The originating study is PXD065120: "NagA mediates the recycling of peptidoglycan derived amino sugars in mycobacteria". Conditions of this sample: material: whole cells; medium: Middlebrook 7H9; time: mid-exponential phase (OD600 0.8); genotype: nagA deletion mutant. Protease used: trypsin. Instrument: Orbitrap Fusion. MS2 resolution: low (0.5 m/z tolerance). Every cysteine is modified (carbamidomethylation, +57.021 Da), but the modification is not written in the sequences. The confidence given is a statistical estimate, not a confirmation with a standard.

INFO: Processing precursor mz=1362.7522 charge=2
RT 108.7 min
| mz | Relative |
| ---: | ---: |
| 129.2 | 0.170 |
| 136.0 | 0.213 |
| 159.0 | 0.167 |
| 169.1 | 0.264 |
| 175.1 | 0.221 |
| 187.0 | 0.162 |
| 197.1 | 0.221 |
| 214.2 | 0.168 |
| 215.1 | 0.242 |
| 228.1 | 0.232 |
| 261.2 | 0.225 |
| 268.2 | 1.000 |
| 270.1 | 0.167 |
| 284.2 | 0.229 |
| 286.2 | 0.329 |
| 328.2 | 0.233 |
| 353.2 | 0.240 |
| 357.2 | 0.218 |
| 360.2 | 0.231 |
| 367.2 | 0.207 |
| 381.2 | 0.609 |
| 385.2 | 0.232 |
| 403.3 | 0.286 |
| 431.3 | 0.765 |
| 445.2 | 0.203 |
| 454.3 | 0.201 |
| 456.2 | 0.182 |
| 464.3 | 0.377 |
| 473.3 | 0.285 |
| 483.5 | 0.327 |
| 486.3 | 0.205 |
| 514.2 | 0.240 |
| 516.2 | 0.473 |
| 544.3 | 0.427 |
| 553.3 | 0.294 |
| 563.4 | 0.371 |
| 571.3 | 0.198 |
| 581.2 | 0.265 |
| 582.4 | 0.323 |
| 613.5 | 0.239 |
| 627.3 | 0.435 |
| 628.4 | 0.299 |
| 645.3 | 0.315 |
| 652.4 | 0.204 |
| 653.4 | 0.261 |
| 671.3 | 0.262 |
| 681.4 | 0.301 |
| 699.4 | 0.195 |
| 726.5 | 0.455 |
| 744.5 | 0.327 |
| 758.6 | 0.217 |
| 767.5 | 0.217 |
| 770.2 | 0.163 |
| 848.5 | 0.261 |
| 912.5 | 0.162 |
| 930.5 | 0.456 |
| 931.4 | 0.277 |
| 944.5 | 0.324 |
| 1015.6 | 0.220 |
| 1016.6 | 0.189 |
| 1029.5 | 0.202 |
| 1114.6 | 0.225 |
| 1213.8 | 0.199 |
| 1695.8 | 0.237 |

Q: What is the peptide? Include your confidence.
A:
1) YPVALTVADVPWAQVVAGEATLGAVVK, probability 99%

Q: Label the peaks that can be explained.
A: 129.2 is y_1-H2O, 159.0 is Imm-W, 261.2 is b_2, 328.2 is y_3-NH3, 360.2 is b_3, 403.3 is a_4, 431.3 is b_4, 456.2 is y_5-NH3, 473.3 is y_5, 516.2 is a_5, 544.3 is b_5, 627.3 is b_6-H2O, 645.3 is b_6, 671.3 is y_14^2, 726.5 is b_7-H2O, 744.5 is b_7, 758.6 is y_8, 848.5 is y_17^2, 912.5 is b_9-H2O, 930.5 is b_9, 931.4 is b_9 M+1, 944.5 is y_10, 1015.6 is y_11, 1029.5 is b_10, 1114.6 is y_12, 1213.8 is y_13, 1695.8 is y_17

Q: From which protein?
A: Non-ribosomal peptide synthetase (mps1, Q3L892), residues 1318 to 1344 (other genes whose proteins hold it: 1).

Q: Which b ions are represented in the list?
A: b2, b3, b4, b5, b6, b7, b9 and b10.

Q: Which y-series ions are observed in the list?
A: y5, y8, y10, y11, y12, y13, y14 and y17.

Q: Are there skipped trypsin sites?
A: No missed cleavages.